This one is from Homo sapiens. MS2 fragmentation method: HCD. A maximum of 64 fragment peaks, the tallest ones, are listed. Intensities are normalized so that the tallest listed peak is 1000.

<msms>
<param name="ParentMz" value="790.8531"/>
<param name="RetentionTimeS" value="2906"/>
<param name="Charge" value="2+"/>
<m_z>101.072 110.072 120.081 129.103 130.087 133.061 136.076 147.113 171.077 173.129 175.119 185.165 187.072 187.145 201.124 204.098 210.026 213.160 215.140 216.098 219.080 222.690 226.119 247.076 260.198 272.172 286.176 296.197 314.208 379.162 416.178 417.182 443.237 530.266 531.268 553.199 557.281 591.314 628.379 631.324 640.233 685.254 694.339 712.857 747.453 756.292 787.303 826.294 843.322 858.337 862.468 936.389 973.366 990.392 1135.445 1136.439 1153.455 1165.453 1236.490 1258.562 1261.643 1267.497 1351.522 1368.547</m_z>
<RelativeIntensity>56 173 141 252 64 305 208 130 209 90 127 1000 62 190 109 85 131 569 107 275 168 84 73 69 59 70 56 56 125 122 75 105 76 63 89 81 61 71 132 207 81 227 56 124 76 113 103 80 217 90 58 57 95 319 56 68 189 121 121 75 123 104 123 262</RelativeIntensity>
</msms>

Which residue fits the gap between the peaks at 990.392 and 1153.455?
For a gap of 163.063, the match is tyrosine (Y), with residue mass 163.063.

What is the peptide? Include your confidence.
IVTNYFSAHDNDAN (99%)

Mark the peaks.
{"133.061": "y1", "204.098": "y2", "685.254": "y6", "756.292": "y7", "843.322": "y8", "990.392": "y9", "1153.455": "y10", "1267.497": "y11", "1368.547": "y12", "213.160": "b2", "314.208": "b3", "591.314": "b5", "187.072": "y2-NH3", "826.294": "y8-NH3", "973.366": "y9-NH3", "1135.445": "y10-H2O", "1136.439": "y10-NH3", "1351.522": "y12-NH3", "296.197": "b3-H2O", "185.165": "a2", "173.129": "internal VT-CO", "201.124": "internal VT", "216.098": "internal TN", "379.162": "internal TNY", "110.072": "immonium H", "120.081": "immonium F", "136.076": "immonium Y"}

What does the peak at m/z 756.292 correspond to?
The peak at m/z 756.292 is y7: the last 7 residues (AHDNDAN), charge 1+.